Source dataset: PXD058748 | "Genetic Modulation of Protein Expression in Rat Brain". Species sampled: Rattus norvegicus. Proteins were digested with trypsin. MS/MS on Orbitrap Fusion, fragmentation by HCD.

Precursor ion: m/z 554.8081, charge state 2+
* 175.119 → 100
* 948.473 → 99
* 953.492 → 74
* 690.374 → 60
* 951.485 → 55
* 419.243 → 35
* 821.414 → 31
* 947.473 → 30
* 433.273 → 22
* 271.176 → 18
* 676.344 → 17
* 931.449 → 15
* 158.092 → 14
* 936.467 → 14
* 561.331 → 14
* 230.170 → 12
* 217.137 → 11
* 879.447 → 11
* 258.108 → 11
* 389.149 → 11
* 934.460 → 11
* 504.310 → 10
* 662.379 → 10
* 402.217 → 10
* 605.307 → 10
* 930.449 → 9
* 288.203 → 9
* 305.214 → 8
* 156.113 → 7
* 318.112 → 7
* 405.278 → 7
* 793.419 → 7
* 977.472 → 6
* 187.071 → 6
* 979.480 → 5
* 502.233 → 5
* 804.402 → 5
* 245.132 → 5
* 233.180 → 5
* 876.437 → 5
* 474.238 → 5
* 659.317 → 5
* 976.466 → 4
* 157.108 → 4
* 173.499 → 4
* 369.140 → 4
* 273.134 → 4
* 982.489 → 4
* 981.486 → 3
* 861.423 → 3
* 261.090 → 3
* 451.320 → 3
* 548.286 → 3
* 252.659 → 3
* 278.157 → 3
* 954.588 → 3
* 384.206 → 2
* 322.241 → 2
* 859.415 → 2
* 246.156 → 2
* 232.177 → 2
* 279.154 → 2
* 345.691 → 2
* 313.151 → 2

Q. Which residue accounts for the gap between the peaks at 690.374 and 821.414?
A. The interval measures 131.040 and matches methionine (M), residue mass 131.040.

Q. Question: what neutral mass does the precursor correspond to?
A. That works out to 1107.602 Da: (m/z − 1.00728) × 2.

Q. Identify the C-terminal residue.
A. Arginine (R).

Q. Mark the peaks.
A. 175.119: y1 +R | 288.203: y2 +I | 419.243: y3 +M | 548.286: y4 +E | 605.307: y5 +G | 676.344: y6 +A | 433.273: b1 +(tmtpro)-Q | 504.310: b2 +A | 561.331: b3 +G | 690.374: b4 +E | 821.414: b5 +M | 157.108: y1-H2O | 158.092: y1-NH3 | 271.176: y2-NH3 | 402.217: y3-NH3 | 659.317: y6-NH3 | 405.278: a1 | 662.379: a4 | 793.419: a5 | 187.071: GE internal | 217.137: MI-CO internal | 245.132: MI internal | 258.108: AGE internal | 261.090: EM internal | 318.112: GEM internal | 389.149: AGEM internal | 305.214: tag ion

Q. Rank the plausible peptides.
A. (tmtpro)-QAGEMIR
Confidence in the match: 0.99

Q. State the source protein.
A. Inositol monophosphatase 1 (Impa1, P97697), residues 18 to 24; number of other genes with the same peptide: 1.

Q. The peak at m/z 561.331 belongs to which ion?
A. m/z 561.331 is assigned as b3, that is, the first 3 residues (QAG), charge 1+.

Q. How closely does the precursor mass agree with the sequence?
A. From the calculated m/z, 554.8088, an error of -1.3 ppm follows.

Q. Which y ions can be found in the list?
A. y1, y2, y3, y4, y5 and y6.